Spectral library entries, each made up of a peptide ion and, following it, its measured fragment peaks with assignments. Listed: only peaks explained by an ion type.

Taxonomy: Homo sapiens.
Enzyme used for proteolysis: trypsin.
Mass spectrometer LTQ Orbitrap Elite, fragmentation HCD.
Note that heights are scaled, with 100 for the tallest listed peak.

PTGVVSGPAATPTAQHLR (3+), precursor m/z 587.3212
822.460 | 100 [y7] / 288.204 | 67 [y2] / 175.120 | 36 [y1] / 598.322 | 24 [b7] / 725.406 | 23 [y6] / 171.113 | 23 [a2] /
624.361 | 19 [y5] / 411.733 | 18 [y7(2+)] / 355.197 | 17 [b4] / 923.506 | 16 [y8] / 327.203 | 15 [a4] / 199.109 | 15 [b2] /
994.547 | 13 [y9] / 256.131 | 12 [b3] / 580.311 | 11 [b7-H2O] / 238.119 | 11 [b3-H2O] / 454.266 | 10 [b5] / 240.134 | 6 [int PAA] /
766.411 | 5 [b9] / 313.153 | 5 [int SGPA] / 169.098 | 5 [int PA] / 226.120 | 5 [int GPA] / 258.146 | 5 [int TGV] / 200.104 | 5 [int AQ] /
158.093 | 4 [y1-NH3] / 181.098 | 4 [b2-H2O] / 553.317 | 4 [y4] / 976.538 | 4 [y9-H2O] / 425.264 | 4 [y3] / 408.235 | 4 [y3-NH3] /
805.429 | 4 [y7-NH3] / 301.150 | 4 [int TAQ] / 283.142 | 4 [int TAQ-H2O] / 141.103 | 4 [int PA-CO] / 242.115 | 4 [int SGP] / 804.456 | 3 [y7-H2O] /
748.398 | 3 [b9-H2O] / 648.350 | 3 [int PTAQHL] / 1065.573 | 3 [y10] / 341.183 | 3 [int VSGP] / 489.264 | 3 [y9-NH3(2+)] / 398.202 | 3 [int PTAQ] /
244.129 | 3 [int VSG]
Probability: 0.99

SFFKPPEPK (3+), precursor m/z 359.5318
129.103 | 100 [y1-H2O] / 207.113 | 72 [a2] / 120.081 | 66 [imm. F] / 567.315 | 55 [y5] / 244.166 | 33 [y2] / 324.156 | 25 [int PPE] /
470.263 | 12 [y4] / 355.198 | 8 [y3-H2O] / 226.156 | 8 [y2-H2O] / 147.113 | 7 [y1] / 227.103 | 5 [int PE] / 195.114 | 5 [int PP] /
276.173 | 5 [int FK] / 130.087 | 5 [y1-NH3] / 549.306 | 5 [y5-H2O] / 284.161 | 5 [y5(2+)] / 235.108 | 4 [b2] / 695.410 | 3 [y6] /
452.251 | 2 [y4-H2O] / 187.109 | 2 [y3(2+)] / 306.145 | 2 [int PPE-H2O] / 199.109 | 1 [int PE-CO] / 373.213 | 1 [y3] / 209.093 | 1 [int PE-H2O] /
167.119 | 1 [int PP-CO]
Probability: 0.99